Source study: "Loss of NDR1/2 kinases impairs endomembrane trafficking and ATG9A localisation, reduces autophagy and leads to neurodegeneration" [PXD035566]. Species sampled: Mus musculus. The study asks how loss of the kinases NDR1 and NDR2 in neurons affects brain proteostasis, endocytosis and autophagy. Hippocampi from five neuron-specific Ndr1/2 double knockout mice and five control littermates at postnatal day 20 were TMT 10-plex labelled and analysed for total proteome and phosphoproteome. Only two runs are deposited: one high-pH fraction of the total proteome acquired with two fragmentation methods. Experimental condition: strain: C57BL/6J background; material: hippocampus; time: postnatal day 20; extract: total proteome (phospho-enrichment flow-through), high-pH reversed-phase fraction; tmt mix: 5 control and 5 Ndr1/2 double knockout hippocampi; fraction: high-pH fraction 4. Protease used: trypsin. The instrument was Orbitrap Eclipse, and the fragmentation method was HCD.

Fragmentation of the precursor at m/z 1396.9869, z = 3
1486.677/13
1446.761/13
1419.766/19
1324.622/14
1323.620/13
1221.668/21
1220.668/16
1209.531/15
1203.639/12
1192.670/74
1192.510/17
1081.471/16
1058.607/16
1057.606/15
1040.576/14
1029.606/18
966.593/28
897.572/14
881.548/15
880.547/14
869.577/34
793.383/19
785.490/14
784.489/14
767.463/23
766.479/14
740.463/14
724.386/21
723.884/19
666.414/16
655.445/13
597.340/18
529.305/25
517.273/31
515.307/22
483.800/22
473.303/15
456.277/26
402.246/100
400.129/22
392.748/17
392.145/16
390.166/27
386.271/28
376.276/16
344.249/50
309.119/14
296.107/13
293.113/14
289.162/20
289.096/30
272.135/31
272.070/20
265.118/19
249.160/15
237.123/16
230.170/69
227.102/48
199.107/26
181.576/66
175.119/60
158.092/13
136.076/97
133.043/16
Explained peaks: immonium C(cam) 133.043 | immonium Y 136.076 | y1-NH3+ 158.092 | y1+ 175.119 | int. PE-CO 199.107 | int. PE 227.102 | intact tag 230.170 | int. YT-CO 237.123 | int. YT 265.118 | y2-NH3+ 272.135 | int. QC[+57.0215] 289.096 | y2+ 289.162 | int. EY 293.113 | b1+ 386.271 | int. YPE 390.166 | int. FED 392.145 | b5++ 392.748 | y3+ 402.246 | b2-NH3+ 456.277 | b2+ 473.303 | y4+ 517.273 | b7++ 529.305 | b4-NH3+ 666.414 | b10++ 723.884 | b10++ isotope 724.386 | b5-H2O+ 766.479 | b5-NH3+ 767.463 | b5+ 784.489 | b5+ isotope 785.490 | y6+ 793.383 | a6+ 869.577 | b6-NH3+ 880.547 | b6-NH3+ isotope 881.548 | b6+ 897.572 | a7+ 1029.606 | b7-NH3+ 1040.576 | b7+ 1057.606 | b7+ isotope 1058.607 | y8+ 1081.471 | y9-NH3+ 1192.510 | a8+ 1192.670 | b8-NH3+ 1203.639 | y9+ 1209.531 | b8+ 1220.668 | b8+ isotope 1221.668 | b10+ 1446.761
Possible identities:
1) [+229.1629]-RSPLTIC[+57.0215]YPEYTGSNTYEEAAAYIQC[+57.0215]QFEDLNR (0.90)
Modified residues: a TMT 6/10/11-plex tag on the N-terminus, carbamidomethylation on C7 and carbamidomethylation on C26; Cleavages seen: 14 of 32; Source protein: Guanine nucleotide-binding protein G(i) subunit alpha-3 (Gnai3, Q9DC51); Residues: 280-312; Precursor neutral mass: 4187.939 Da